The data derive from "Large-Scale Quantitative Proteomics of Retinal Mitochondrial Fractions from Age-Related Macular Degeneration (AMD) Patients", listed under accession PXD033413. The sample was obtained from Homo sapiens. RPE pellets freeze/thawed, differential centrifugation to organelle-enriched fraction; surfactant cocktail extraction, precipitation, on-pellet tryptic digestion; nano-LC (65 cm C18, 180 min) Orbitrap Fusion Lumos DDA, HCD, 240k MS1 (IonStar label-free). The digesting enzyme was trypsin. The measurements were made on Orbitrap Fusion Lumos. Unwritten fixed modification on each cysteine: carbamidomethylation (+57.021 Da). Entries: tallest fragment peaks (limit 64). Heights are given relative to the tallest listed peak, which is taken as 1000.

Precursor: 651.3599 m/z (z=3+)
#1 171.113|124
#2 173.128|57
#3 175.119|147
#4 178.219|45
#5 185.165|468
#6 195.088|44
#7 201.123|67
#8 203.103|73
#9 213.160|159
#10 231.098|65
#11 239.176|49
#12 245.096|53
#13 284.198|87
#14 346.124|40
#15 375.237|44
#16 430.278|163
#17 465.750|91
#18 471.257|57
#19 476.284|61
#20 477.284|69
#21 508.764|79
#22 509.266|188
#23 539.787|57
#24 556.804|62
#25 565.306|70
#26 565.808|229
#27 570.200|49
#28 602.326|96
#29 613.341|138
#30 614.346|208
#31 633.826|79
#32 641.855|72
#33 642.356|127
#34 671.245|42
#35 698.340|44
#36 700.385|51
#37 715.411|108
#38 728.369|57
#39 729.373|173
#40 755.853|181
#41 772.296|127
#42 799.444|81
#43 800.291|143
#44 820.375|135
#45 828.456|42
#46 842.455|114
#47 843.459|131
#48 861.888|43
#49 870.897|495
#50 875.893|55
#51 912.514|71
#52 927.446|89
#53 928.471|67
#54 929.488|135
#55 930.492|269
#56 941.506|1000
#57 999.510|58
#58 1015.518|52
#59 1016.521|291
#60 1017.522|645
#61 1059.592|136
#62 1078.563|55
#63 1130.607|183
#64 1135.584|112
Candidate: no confident match